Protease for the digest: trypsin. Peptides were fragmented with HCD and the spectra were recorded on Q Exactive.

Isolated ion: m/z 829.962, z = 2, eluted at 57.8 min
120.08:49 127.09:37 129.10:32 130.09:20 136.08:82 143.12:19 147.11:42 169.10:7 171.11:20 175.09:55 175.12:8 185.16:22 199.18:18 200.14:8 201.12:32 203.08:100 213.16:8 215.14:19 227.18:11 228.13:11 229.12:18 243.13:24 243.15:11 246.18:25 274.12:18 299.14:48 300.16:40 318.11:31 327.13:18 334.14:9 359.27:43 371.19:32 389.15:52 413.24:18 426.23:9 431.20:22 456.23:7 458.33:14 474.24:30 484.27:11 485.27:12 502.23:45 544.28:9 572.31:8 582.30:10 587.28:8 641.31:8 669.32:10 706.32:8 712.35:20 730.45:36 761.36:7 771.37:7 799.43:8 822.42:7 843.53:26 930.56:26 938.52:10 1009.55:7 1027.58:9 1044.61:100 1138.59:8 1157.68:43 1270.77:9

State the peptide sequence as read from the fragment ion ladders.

The precursor, m/z 829.962 with charge state 2+, has neutral mass 1657.909 Da.

From a start of water plus a proton (19.018), the y ions read from the C-terminal end:
y1 147.11: +128.09 = K
y2 246.18: +99.07 = V
y3 359.27: +113.09 = L/I
y4 458.33: +99.06 = V
y? 730.45: +272.12 = a stretch that the mass alone does not identify
y? 843.53: +113.08 = L/I
y? 930.56: +87.03 = S
y? 1044.61: +114.05 = N
y? 1157.68: +113.07 = L/I
y? 1270.77: +113.09 = L/I
End of the y ladder to MH+: 388.15 = a stretch that the mass alone does not identify

From the N-terminus, the b series, with one proton (1.007) as its origin:
b2 203.08: +202.07 = a gap that fits A + M, or D + S (order open)
b3 274.12: +71.04 = A
b4 389.15: +115.03 = D
b5 502.23: +113.08 = L/I

These steps get as far as <202.07>ADLLNSL<272.12>VLVK, leaving the gaps open. Any L could be I.

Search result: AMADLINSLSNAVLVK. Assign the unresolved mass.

202.07: AM, 202.078 by calculation
272.12: SNA, 272.112 by calculation
Its calculated mass is 1657.907 Da, and the precursor gives 1657.909.

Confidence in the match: confident
Marked peaks:
m/z 147.11: y1
m/z 246.18: y2
m/z 359.27: y3
m/z 458.33: y4
m/z 730.45: y7
m/z 843.53: y8
m/z 930.56: y9
m/z 1044.61: y10
m/z 1157.68: y11
m/z 1270.77: y12
m/z 203.08: b2
m/z 274.12: b3
m/z 389.15: b4
m/z 502.23: b5
m/z 129.10: y1-H2O
m/z 130.09: y1-NH3
m/z 1027.58: y10-NH3
m/z 175.09: a2
m/z 474.24: a5
m/z 143.12: internal AV-CO
m/z 171.11: internal AV
m/z 185.16: internal VL-CO
m/z 199.18: internal LI-CO
m/z 200.14: internal IN-CO
m/z 201.12: internal SL
m/z 213.16: internal VL
m/z 227.18: internal LI
m/z 228.13: internal IN
m/z 229.12: internal DL
m/z 300.16: internal ADL
m/z 318.11: internal MAD
m/z 413.24: internal ADLI
m/z 431.20: internal MADL